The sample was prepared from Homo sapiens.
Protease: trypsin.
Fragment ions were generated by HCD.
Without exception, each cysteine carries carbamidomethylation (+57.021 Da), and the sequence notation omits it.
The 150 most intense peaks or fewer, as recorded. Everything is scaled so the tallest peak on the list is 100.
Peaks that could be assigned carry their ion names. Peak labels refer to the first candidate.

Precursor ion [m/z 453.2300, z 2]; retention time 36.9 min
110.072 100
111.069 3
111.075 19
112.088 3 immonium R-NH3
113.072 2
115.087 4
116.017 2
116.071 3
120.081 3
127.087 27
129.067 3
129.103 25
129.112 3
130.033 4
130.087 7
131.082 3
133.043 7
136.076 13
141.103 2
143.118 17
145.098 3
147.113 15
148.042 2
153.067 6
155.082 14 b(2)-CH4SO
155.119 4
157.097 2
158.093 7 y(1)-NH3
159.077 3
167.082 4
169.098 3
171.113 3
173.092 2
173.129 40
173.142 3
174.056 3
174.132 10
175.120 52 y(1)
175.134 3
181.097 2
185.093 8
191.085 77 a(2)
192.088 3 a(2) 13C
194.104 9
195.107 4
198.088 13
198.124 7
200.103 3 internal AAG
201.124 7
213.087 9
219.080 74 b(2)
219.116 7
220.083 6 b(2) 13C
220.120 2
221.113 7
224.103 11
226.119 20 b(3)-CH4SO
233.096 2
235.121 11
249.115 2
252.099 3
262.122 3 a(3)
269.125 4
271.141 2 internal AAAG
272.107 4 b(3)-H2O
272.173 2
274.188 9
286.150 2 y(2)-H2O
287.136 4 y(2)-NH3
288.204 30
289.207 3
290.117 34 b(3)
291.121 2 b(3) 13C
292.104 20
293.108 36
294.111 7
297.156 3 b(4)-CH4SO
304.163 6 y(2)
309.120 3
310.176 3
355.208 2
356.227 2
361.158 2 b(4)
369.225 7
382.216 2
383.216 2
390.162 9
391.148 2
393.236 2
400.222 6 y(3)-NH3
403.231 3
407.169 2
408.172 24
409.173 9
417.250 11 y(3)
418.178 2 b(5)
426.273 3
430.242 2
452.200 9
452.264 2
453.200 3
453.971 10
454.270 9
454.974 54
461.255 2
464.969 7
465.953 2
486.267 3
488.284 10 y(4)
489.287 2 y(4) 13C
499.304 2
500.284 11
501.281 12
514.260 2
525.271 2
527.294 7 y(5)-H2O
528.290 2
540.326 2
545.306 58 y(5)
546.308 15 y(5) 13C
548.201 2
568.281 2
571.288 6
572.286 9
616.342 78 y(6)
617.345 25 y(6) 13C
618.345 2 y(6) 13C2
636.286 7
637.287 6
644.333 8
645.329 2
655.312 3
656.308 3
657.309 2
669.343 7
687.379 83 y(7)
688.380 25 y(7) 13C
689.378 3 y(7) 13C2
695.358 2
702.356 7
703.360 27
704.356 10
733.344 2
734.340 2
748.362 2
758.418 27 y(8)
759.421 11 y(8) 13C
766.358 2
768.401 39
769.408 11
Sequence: M(ox)AAAGALER (prob. 99%)
Molecular formula: C36H64N12O13S; Calculated mass: 904.4437 Da; Matched intensity: 42%; Cleavages seen: 8 of 8; Protein match: Nuclear pore complex protein Nup160 (NUP160, Q12769); Residues: 35-43; Measured neutral mass: 904.445 Da; Order not fixed by the main ion series: none